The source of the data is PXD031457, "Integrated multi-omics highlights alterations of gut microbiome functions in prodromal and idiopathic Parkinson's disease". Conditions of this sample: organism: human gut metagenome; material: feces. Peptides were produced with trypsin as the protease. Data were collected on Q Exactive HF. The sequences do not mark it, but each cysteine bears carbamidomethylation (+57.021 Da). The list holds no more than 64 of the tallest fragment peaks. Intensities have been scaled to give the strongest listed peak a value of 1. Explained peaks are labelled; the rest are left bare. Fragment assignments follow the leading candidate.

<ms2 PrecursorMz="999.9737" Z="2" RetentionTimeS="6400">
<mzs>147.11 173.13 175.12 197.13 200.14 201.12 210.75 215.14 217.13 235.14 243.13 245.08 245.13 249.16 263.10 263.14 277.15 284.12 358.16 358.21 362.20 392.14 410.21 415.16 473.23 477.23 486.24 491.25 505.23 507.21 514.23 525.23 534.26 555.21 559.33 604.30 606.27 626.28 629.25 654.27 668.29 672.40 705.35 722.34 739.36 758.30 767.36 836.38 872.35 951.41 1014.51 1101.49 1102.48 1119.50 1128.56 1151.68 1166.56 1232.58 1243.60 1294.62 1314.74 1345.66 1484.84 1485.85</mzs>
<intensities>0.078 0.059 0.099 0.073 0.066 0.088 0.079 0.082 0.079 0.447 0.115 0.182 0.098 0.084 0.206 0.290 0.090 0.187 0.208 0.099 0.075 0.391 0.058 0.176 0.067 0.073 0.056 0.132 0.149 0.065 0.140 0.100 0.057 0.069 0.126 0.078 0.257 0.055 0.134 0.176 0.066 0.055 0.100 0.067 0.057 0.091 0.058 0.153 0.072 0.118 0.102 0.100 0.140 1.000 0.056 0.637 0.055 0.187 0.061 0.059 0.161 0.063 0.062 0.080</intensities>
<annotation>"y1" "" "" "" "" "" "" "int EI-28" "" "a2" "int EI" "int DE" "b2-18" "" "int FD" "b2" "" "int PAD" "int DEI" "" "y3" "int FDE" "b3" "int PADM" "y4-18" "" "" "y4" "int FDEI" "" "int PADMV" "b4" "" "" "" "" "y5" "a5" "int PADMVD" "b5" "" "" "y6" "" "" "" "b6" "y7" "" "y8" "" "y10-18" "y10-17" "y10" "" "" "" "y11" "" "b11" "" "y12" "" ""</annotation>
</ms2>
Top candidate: YVFDEIIPADMVDENTK, confident
PTMs: none; Elemental formula: C89H135N19O31S; Precursor mass error: +1.8 ppm; Matched intensity: 66%; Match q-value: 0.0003; Residues whose order the peaks leave open: Y1-V2, P8-A9, N15-T16